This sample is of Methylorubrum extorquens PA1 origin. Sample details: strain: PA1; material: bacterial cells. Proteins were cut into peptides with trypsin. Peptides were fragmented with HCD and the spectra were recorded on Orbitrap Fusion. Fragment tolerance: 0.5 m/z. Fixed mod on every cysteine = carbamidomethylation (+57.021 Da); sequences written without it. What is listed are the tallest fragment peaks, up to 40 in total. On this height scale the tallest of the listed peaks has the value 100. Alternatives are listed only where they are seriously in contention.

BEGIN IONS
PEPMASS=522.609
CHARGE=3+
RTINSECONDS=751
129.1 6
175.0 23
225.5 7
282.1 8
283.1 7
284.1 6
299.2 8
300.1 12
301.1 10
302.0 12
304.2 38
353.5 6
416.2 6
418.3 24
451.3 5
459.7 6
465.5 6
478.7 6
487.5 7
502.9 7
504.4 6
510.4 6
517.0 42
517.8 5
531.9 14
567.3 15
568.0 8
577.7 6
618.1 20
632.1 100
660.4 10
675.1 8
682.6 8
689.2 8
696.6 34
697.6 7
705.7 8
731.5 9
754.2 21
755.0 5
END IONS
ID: RGRPPAAEAGVAEER [99%]
Theoretical neutral mass: 1564.8070 Da | Explained intensity: 60% | Bonds covered: 7 of 14 | Protein: Transcriptional regulator, TetR family (Mchl_3915, B7KYH6) | Organism: Methylorubrum extorquens
Peaks accounted for: 129.1: a1, 175.0: y1, 304.2: y2, 418.3: b8(2+), 504.4: y4, 517.0: prec-18(3+), 531.9: b11(2+), 567.3: b12(2+), 632.1: b13(2+), 660.4: y6, 696.6: b14(2+), 705.7: y14(2+), 731.5: y7